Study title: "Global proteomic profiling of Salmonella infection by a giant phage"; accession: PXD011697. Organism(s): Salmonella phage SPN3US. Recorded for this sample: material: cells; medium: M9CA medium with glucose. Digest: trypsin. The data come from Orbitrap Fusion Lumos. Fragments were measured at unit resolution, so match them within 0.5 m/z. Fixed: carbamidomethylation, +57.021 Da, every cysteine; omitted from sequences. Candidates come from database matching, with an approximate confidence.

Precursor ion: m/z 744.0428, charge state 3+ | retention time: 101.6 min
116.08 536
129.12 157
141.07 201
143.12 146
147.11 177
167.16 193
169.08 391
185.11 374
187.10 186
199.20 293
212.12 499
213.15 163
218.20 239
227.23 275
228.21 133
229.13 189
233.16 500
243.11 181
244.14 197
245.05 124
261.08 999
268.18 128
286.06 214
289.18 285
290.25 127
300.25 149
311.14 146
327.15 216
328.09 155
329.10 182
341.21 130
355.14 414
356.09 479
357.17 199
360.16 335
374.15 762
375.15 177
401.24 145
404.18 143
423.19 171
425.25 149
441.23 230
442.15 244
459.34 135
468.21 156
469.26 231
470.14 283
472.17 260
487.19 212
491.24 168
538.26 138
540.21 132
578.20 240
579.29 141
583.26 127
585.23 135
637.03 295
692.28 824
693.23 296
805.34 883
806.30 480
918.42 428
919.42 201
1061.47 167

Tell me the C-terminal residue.
Lysine (K)

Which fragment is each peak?
147.11 y1 +K, 218.20 y2 +A, 289.18 y3 +A, 360.16 y4 +A, 491.24 y5 +M, 578.20 y6 +S, 692.28 y7 +N, 805.34 y8 +L, 918.42 y9 +L, 1061.47 y10 +E(+14.02), 637.03 y12++ +PN, 261.08 b2 +EM, 374.15 b3 +L, 487.19 b4 +I, 585.23 b11++, 243.11 b2-H2O, 356.09 b3-H2O, 469.26 b4-H2O, 540.21 b5-H2O, 233.16 a2, 375.15 b3 isotope, 693.23 y7 isotope, 806.30 y8 isotope, 919.42 y9 isotope

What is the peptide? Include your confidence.
EMLIADGIDPNE(+14.02)LLNSMAAAK
Confidence: 0.85

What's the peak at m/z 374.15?
mz=374.15; ion=b3; description=the first 3 residues (EML), charge 1+

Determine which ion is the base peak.
m/z: 261.08 | Ion: b2 | Description: the first 2 residues (EM), charge 1+

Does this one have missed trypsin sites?
The peptide contains none.

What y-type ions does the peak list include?
y1, y2, y3, y4, y5, y6, y7, y8, y9, y10 and y12.